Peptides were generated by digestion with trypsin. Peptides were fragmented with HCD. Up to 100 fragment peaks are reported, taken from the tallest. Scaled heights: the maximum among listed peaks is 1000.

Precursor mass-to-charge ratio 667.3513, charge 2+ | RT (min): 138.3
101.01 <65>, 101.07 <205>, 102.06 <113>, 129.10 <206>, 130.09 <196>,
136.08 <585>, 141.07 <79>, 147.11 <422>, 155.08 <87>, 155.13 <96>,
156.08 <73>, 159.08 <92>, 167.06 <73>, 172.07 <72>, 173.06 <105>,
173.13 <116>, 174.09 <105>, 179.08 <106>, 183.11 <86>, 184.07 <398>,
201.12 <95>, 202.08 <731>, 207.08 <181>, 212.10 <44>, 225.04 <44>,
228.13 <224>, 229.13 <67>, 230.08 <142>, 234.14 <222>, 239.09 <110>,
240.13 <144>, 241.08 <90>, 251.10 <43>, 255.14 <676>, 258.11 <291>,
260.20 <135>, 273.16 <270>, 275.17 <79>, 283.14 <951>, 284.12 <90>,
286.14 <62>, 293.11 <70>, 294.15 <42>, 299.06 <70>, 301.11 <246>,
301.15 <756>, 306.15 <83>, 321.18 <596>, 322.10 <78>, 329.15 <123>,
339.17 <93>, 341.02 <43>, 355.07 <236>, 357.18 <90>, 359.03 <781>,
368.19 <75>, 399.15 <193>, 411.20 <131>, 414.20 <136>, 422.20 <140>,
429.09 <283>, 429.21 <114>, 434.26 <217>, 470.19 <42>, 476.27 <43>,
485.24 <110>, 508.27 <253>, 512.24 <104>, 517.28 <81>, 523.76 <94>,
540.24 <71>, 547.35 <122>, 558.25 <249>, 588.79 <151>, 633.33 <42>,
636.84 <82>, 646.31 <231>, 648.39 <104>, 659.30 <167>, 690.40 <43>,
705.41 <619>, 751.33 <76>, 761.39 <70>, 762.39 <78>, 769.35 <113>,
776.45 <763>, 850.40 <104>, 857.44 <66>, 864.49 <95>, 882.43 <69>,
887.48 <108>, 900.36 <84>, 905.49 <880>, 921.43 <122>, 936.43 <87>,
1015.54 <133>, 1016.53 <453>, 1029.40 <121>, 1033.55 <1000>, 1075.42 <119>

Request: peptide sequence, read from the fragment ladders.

The precursor at m/z 667.3513, charge 2+, has a neutral mass of 1332.688 Da.

y series read C-terminus first; origin at water plus a proton (19.018):
y1 147.11: +128.09 = K
y2 234.14: +87.03 = S
y3 321.18: +87.04 = S
y4 434.26: +113.08 = L/I
y5 547.35: +113.09 = L/I
y6 648.39: +101.04 = T
y7 705.41: +57.02 = G
y8 776.45: +71.04 = A
y9 905.49: +129.04 = E
y10 1033.55: +128.06 = Q
Subtracting the last y ion from MH+: 300.15 = a stretch that the mass alone does not identify

b ions, from the N-terminus, starting at a proton (1.007):
b2 202.08: +201.07 = possibly N + S
b3 301.15: +99.07 = V
b4 429.21: +128.06 = Q
b5 558.25: +129.04 = E

The steps fix {201.07}VQEAGTLLSSK, where a mass stands for residues that they leave open. Mass does not tell L from I, so L stands for either.

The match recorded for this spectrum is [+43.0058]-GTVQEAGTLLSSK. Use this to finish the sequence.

[+43.0058]-GT accounts for the 201.07 gap (calc. 201.075).
The whole peptide comes to 1332.689 Da, against 1332.688 measured.

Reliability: near certain, 99%
Fragment annotation: 147.11 -> y_1; 234.14 -> y_2; 321.18 -> y_3; 434.26 -> y_4; 547.35 -> y_5; 648.39 -> y_6; 705.41 -> y_7; 776.45 -> y_8; 905.49 -> y_9; 1033.55 -> y_10; 517.28 -> y_10++; 202.08 -> b_2; 301.15 -> b_3; 429.21 -> b_4; 558.25 -> b_5; 129.10 -> y_1-H2O; 130.09 -> y_1-NH3; 887.48 -> y_9-H2O; 1015.54 -> y_10-H2O; 1016.53 -> y_10-NH3; 508.27 -> y_10-H2O++; 184.07 -> b_2-H2O; 283.14 -> b_3-H2O; 411.20 -> b_4-H2O; 540.24 -> b_5-H2O; 769.35 -> b_8-H2O; 882.43 -> b_9-H2O; 174.09 -> a_2; 273.16 -> a_3; 141.07 -> internal GT-H2O; 159.08 -> internal GT; 173.13 -> internal TV-CO; 183.11 -> internal TV-H2O; 201.12 -> internal TV; 228.13 -> internal VQ; 258.11 -> internal QE; 329.15 -> internal QEA; 339.17 -> internal VQE-H2O; 357.18 -> internal VQE; 101.07 -> imm. Q; 102.06 -> imm. E